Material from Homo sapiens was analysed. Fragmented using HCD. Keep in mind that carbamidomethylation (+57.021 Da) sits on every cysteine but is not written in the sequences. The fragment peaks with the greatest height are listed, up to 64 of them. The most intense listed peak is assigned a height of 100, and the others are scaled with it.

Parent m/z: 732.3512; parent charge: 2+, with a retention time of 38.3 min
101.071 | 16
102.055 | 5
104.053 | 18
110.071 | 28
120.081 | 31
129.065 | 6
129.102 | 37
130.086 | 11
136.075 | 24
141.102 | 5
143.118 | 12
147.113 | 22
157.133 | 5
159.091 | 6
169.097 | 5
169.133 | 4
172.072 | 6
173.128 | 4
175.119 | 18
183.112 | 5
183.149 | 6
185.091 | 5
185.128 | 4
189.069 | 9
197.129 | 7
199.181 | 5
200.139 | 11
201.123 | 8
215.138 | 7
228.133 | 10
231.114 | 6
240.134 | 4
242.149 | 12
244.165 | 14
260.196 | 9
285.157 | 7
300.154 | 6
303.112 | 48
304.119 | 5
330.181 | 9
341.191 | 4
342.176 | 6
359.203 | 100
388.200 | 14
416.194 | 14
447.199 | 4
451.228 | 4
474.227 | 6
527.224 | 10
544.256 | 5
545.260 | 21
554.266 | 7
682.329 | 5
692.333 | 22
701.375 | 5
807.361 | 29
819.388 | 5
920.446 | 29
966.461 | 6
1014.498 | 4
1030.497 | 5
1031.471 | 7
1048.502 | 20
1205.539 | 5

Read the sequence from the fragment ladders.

Neutral precursor mass: 1462.688 Da, from m/z 732.3512 at charge 2+.

Beginning at water plus a proton (19.018), read the y ions from the C-terminus:
y1 175.119: +156.101 = R
y3 359.203: +184.084 = a mass that would fit P + S
y4 474.227: +115.024 = D
y5 545.260: +71.033 = A
y6 692.333: +147.073 = F
y7 807.361: +115.028 = D
y8 920.446: +113.085 = L/I
y9 1048.502: +128.056 = Q
What is left from the last y ion to MH+: 415.19 = an open gap

b ladder from the N-terminus, baseline proton = 1.007:
b2 189.069: +188.062 = a mass that would fit G + M, or S + T
b3 303.112: +114.043 = N
b4 416.194: +113.082 = L/I
b5 544.256: +128.062 = Q

Partial sequence: [188.062]NLQLDFAD[184.084]R. L stands for leucine or isoleucine, which have the same mass.

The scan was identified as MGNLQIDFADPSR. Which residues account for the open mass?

188.062 Da is MG, whose residues add up to 188.062.
184.084 Da is PS, whose residues add up to 184.085.
Whole peptide: calculated 1462.687 Da, measured 1462.688.

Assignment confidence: very high
Ions assigned: {"101.071": "Q immonium", "104.053": "M immonium", "120.081": "F immonium", "172.072": "int. GN", "175.119": "y1+", "185.091": "int. PS", "189.069": "b2+", "200.139": "int. NL-CO", "228.133": "int. NL", "242.149": "int. LQ", "285.157": "int. GNL", "303.112": "b3+", "341.191": "y3-H2O+", "342.176": "y3-NH3+", "359.203": "y3+", "388.200": "a4+", "416.194": "b4+", "474.227": "y4+", "527.224": "b5-NH3+", "544.256": "b5+", "545.260": "y5+", "692.333": "y6+", "807.361": "y7+", "920.446": "y8+", "1030.497": "y9-H2O+", "1031.471": "y9-NH3+", "1048.502": "y9+"}